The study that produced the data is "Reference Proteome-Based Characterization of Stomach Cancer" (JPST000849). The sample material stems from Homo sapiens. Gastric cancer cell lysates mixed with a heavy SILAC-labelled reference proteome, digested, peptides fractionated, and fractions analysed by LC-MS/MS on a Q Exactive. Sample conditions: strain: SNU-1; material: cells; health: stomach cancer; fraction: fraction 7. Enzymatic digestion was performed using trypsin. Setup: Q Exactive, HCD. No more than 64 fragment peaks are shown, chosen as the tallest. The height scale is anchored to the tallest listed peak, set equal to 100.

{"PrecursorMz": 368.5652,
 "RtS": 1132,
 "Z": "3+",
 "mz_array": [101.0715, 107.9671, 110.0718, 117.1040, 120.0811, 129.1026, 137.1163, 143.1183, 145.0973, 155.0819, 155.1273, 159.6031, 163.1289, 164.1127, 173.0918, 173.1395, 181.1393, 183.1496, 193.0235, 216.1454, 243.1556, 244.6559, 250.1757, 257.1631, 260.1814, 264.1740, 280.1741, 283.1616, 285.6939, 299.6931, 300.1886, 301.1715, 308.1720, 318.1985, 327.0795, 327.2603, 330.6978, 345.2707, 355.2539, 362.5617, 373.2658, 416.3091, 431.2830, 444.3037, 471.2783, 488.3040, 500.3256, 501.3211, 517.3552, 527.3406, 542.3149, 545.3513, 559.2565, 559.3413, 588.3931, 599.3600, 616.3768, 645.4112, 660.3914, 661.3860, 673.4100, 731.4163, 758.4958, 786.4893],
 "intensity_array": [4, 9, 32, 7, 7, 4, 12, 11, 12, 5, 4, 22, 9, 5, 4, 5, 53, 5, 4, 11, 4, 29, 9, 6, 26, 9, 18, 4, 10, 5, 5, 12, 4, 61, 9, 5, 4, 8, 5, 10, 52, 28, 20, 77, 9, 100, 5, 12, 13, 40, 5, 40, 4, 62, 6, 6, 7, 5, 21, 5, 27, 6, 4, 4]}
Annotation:
mz,ion
181.1393,y1+
318.1985,y2+
159.6031,y2++
431.2830,y3+
216.1454,y3++
488.3040,y4+
244.6559,y4++
559.3413,y5+
280.1741,y5++
660.3914,y6+
330.6978,y6++
260.1814,b2+
373.2658,b3+
444.3037,b4+
545.3513,b5+
673.4100,b7+
786.4893,b8+
163.1289,y1-H2O+
164.1127,y1-NH3+
300.1886,y2-H2O+
301.1715,y2-NH3+
542.3149,y5-NH3+
243.1556,b2-NH3+
355.2539,b3-H2O+
527.3406,b5-H2O+
264.1740,b5-H2O++
599.3600,b6-NH3+
299.6931,b6-H2O++
345.2707,a3+
416.3091,a4+
517.3552,a5+
645.4112,a7+
758.4958,a8+
362.5617,parent-H2O+++
145.0973,internal-AT-CO
155.0819,internal-AT-H2O
173.0918,internal-AT
308.1720,internal-GLH
110.0718,imm H
Candidate peptides:
  R(+6)PIATAGLHR(+6) (prob. 99%)
Theoretical neutral mass: 1102.6762 Da | Share of listed intensity explained: 84% | Bond coverage: 8 of 9 | Observed mass: 1102.674 Da | Residues whose order the peaks leave open: R1-P2